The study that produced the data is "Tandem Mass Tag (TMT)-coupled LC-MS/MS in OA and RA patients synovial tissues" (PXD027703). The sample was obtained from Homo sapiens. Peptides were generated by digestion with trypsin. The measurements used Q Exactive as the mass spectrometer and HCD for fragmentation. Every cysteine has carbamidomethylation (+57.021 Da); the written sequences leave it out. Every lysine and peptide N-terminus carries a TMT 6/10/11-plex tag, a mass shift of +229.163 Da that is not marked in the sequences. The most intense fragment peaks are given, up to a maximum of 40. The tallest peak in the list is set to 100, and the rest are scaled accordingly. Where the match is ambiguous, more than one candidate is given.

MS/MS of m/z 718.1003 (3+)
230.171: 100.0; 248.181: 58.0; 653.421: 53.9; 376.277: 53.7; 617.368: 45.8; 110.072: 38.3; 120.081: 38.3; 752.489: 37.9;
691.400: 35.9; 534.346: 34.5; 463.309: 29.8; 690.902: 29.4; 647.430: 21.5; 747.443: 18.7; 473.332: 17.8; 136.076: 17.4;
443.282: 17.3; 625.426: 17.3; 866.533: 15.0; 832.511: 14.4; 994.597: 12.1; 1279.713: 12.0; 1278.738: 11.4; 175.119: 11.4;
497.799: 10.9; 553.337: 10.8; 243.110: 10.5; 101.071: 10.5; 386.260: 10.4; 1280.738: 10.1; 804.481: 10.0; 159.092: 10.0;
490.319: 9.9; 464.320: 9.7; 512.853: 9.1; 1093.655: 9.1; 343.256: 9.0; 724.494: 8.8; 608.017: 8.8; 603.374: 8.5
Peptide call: GVGPLVNQVNINALASK
Estimated confidence: almost certain
Calculated monoisotopic mass: 2151.2781 Da
Precursor error: +0.4 ppm
Cleavages seen: 12 of 16
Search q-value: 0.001
Source protein: Complement factor B (CFB, P00751)
Location: 429-445
Species: Homo sapiens
Measured neutral mass: 2151.279 Da
Peptide ends: one end was not made by the enzyme
Fragment annotation: intact tag at 230.171; b5 at 653.421; y1 at 376.277; b6 at 752.489; y3 at 534.346; y2 at 463.309; y4 at 647.430; b3 at 443.282; a5 at 625.426; b7 at 866.533; y6 at 832.511; b8 at 994.597; imm. Q at 101.071; b2 at 386.260; b9 at 1093.655; a6 at 724.494